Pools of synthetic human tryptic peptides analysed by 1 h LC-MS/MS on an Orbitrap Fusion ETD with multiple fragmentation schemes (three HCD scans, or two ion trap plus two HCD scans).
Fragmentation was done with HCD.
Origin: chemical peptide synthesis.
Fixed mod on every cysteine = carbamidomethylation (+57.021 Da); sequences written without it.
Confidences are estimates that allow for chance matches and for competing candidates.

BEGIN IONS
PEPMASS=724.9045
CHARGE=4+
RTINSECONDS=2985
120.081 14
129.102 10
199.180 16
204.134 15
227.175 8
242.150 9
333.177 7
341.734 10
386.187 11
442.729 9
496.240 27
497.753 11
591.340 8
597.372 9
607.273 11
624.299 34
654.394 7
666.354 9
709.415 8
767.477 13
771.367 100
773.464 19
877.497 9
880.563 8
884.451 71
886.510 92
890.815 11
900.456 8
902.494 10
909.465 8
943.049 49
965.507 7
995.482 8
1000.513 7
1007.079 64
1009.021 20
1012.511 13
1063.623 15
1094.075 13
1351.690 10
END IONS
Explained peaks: 771.367 [y6], 886.510 [b16^2], 884.451 [y7], 1007.079 [b18^2], 943.049 [b17^2], 624.299 [y5], 496.240 [y4], 1009.021 [y17^2], 773.464 [b14^2], 199.180 [a2], 204.134 [y2], 1063.623 [b19^2], 120.081 [immonium F], 1012.511 [y8], 1094.075 [y19^2], 767.477 [b7], 497.753 [y8-H2O^2], 386.187 [y6^2], 607.273 [y5-NH3], 890.815 [y23^3], 1351.690 [y11], 129.102 [y1-H2O], 597.372 [b5], 242.150 [int(QL)], 877.497 [b16-H2O^2], 442.729 [y7^2], 880.563 [b8], 995.482 [y8-NH3], 591.340 [b16^3], 227.175 [b2], 709.415 [b19^3], 900.456 [y15-NH3^2], 333.177 [y3], 965.507 [y16^2], 1000.513 [y17-NH3^2]
Best hit: LIKNQLGLSLQSHLPELQLFQYEGK - high
Calculated monoisotopic mass: 2895.5858 Da; Intensity explained: 94%; Residues the ladder does not order: K3-Q5, L10-L14, P15-E16, G24-K25